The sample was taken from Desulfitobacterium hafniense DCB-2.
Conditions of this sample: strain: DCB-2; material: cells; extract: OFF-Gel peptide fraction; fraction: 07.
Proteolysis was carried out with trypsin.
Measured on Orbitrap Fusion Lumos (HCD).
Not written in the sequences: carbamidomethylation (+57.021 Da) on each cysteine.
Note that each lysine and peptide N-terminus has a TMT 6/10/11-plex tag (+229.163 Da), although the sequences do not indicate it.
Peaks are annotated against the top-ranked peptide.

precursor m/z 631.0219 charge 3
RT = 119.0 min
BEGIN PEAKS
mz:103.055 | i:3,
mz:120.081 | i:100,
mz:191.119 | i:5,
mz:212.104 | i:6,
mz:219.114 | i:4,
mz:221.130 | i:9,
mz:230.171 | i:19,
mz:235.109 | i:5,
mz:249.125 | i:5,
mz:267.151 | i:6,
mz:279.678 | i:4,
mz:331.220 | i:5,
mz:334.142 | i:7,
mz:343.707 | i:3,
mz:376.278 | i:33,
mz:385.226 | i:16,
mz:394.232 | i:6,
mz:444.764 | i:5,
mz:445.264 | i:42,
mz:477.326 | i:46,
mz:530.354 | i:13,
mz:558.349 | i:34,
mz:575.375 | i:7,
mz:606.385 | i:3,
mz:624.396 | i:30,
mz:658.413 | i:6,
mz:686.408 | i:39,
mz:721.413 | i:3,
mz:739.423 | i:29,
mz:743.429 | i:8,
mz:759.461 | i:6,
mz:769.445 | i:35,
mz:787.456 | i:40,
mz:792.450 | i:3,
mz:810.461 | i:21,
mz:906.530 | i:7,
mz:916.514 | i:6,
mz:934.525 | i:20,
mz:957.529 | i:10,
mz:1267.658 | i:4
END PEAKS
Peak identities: 376.278 (y1), 477.326 (y2), 624.396 (y3), 739.423 (y4), 810.461 (y5), 957.529 (y6), 331.220 (b1), 445.264 (b2), 558.349 (b3), 686.408 (b4), 787.456 (b5), 934.525 (b6), 1267.658 (b9), 606.385 (y3-H2O), 721.413 (y4-H2O), 792.450 (y5-H2O), 769.445 (b5-H2O), 916.514 (b6-H2O), 530.354 (a3), 658.413 (a4), 759.461 (a5), 906.530 (a6), 191.119 (internal-FA-CO), 219.114 (internal-FA), 221.130 (internal-TF-CO), 249.125 (internal-TF), 334.142 (internal-FAD), 120.081 (imm. F), 230.171 (cleaved tag)
First choice: TNLQTFFADFTK
Probability: 0.99
Modified residues: only the fixed ones; Formula: C83[13C]8H137N17[15N]2O24; Precursor error: +7.7 ppm; Matched intensity: 90%; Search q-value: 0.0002; Protein match: Haloacid dehalogenase domain protein hydrolase (Dhaf_3082, B8G044); Protein positions: 62-73; Protein's organism: Desulfitobacterium hafniense; Measured neutral mass: 1890.044 Da; Residues the ladder does not order: none